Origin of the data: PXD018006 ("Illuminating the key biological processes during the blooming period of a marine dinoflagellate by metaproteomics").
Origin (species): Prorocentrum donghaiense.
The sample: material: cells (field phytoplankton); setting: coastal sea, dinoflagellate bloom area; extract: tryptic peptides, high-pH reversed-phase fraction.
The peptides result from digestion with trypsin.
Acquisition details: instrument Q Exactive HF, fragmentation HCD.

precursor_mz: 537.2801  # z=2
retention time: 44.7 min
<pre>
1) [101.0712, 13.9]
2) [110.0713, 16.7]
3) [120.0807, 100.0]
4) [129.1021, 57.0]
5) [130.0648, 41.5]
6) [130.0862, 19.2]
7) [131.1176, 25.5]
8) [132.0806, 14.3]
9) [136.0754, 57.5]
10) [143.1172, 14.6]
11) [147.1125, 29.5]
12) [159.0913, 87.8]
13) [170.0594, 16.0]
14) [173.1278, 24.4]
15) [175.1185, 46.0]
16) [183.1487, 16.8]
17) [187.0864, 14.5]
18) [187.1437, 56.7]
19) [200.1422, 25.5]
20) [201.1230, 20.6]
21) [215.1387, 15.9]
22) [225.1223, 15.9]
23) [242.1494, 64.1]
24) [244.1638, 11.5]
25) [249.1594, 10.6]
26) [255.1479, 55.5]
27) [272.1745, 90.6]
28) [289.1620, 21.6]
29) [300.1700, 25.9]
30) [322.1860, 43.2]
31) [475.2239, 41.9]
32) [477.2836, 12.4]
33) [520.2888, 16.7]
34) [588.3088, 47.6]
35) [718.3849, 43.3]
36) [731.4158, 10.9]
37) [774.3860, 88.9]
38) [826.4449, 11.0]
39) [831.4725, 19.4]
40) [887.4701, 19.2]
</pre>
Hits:
* WLWLGENR (50%)
* WIWLGENR (50%)
The sequence fits with Ile and with Leu.
Precursor neutral mass: 1072.546 Da
Fragment assignments (first sequence): imm(W) (159.0913), y(1) (175.1185), a(2) (272.1745), y(2) (289.1620), b(2) (300.1700), y(4) (475.2239), y(5) (588.3088), y(6) (774.3860), y(7) (887.4701)